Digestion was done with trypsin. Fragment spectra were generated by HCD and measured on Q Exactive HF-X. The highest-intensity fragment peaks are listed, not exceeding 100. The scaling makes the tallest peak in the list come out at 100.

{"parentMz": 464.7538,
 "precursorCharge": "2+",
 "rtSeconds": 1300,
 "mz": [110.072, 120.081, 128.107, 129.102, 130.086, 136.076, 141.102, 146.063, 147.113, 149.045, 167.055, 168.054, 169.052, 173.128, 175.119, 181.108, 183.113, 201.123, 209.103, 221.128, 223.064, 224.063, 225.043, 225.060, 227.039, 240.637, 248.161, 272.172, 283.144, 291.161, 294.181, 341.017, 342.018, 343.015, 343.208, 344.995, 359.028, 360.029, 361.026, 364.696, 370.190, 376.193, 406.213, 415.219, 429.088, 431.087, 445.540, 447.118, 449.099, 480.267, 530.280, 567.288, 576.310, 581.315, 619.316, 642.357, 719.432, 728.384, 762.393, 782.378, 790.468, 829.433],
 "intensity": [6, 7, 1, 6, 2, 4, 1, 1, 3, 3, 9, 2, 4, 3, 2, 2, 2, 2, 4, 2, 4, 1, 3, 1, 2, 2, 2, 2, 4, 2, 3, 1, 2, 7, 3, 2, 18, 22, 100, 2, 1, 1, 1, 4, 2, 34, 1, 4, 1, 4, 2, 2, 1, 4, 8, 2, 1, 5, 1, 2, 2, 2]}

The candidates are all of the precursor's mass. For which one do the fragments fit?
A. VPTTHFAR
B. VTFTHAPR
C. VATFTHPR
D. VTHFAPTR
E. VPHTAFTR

B, that is, VTFTHAPR. Matching b and y ions: 4 for A, 12 for B, 4 for C, 6 for D and 3 for E.

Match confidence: almost certain, 99%
Fragment annotation: 175.119 [y1], 272.172 [y2], 343.208 [y3], 480.267 [y4], 240.637 [y4²⁺], 581.315 [y5], 291.161 [y5²⁺], 728.384 [y6], 364.696 [y6²⁺], 829.433 [y7], 415.219 [y7²⁺], 201.123 [b2], 406.213 [y7-H2O²⁺], 183.113 [b2-H2O], 173.128 [a2], 110.072 [Imm-H], 120.081 [Imm-F]